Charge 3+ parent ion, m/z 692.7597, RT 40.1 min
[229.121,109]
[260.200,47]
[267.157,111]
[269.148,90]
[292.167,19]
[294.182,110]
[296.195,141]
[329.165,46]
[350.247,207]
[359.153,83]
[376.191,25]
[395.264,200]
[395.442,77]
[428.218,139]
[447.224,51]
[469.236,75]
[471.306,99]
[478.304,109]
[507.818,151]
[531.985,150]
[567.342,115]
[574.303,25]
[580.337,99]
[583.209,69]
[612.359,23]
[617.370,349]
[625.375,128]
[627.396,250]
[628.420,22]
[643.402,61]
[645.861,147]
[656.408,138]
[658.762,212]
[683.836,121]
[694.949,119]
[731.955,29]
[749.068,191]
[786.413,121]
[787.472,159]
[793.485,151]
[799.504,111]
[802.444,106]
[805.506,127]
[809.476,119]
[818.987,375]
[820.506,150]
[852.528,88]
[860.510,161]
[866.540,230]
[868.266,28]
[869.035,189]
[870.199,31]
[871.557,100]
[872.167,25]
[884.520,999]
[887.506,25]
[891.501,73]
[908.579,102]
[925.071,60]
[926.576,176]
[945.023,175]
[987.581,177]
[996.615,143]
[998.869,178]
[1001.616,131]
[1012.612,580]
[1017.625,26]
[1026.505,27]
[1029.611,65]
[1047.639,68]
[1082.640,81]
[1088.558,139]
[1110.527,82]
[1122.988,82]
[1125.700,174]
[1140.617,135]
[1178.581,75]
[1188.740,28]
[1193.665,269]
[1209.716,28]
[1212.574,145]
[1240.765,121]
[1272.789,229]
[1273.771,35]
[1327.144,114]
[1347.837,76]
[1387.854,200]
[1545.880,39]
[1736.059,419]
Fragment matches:
260.200	y2 +IK
617.370	y5 +PYP
787.472	y7 +GI
884.520	y8 +P
1012.612	y9 +K
1125.700	y10 +L
1272.789	y11 +F
818.987	y15²⁺
1736.059	y16 +V
925.071	y17²⁺ +L
860.510	b16²⁺
1047.639	b10-NH3
294.182	internal-T[Dehydrated]PL
Potential peptides:
#1 LNLVAT[Dehydrated]PLFLKPGIPYPIK (0.85)
PTMs: dehydration on T6
Chemical formula: C104H166N22O22
Calculated monoisotopic mass: 2075.2547 Da
Share of listed intensity explained: 31%
Bond coverage: 11 of 18
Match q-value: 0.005
Protein: Complement C5 (C5, P01031)
Residues: 354-372
Protein's organism: Homo sapiens

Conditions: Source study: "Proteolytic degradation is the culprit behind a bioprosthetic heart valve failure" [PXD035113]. Sample source (organism): Homo sapiens. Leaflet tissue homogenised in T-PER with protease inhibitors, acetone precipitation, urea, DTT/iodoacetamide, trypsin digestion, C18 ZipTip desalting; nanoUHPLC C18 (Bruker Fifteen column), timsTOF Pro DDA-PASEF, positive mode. enzyme=trypsin.